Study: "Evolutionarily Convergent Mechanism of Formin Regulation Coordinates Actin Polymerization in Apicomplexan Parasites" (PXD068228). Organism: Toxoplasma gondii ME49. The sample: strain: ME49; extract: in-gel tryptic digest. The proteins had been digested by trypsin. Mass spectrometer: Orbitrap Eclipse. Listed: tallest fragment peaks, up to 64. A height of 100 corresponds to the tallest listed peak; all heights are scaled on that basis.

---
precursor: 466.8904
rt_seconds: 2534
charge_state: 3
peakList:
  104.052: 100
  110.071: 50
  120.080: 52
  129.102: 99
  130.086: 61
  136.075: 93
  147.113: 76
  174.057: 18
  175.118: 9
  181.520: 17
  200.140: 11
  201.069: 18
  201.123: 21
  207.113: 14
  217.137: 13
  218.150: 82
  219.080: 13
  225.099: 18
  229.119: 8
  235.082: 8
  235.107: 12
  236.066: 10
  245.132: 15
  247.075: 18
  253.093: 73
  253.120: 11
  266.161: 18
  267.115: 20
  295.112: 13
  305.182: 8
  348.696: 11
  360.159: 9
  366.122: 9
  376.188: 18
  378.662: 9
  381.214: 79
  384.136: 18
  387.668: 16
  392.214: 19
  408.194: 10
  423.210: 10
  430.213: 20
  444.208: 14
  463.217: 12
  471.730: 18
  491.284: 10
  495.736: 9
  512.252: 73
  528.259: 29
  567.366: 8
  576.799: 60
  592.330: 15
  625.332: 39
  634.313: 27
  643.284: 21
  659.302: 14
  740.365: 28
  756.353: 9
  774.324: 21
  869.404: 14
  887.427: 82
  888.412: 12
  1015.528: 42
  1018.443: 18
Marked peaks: y1 = 147.113, y2 = 218.150, y3 = 381.214, y4 = 512.252, y5 = 625.332, y6 = 740.365, y7 = 887.427, y8 = 1015.528, y9++ = 576.799, y10++ = 634.313, y10+++ = 423.210, b2 = 247.075, b3 = 384.136, b5 = 659.302, b6 = 774.324, b6++ = 387.668, b7++ = 444.208, b8 = 1018.443, y1-H2O = 129.102, y1-NH3 = 130.086, y2-H2O = 200.140, y2-NH3 = 201.123, b3-H2O = 366.122, b6-H2O++ = 378.662, b7-H2O = 869.404, a2 = 219.080, internal YA-CO = 207.113, internal LM-CO = 217.137, internal DH-CO = 225.099, internal DL = 229.119, internal YA = 235.107, internal LM = 245.132, internal DH = 253.093, internal HK = 266.161, internal MY-CO = 267.115, internal MY = 295.112, internal DLM = 360.159, internal FDL = 376.188, internal LMY = 408.194, internal DHKF = 528.259, M immonium = 104.052, H immonium = 110.071, F immonium = 120.080, Y immonium = 136.075
What it could be:
* MDHKFDLMYAK (confidence 99%)
Calculated monoisotopic mass: 1397.6472 Da; Bond coverage: 10 of 10; From protein: Tubulin alpha chain (P10873); Protein positions: 391-401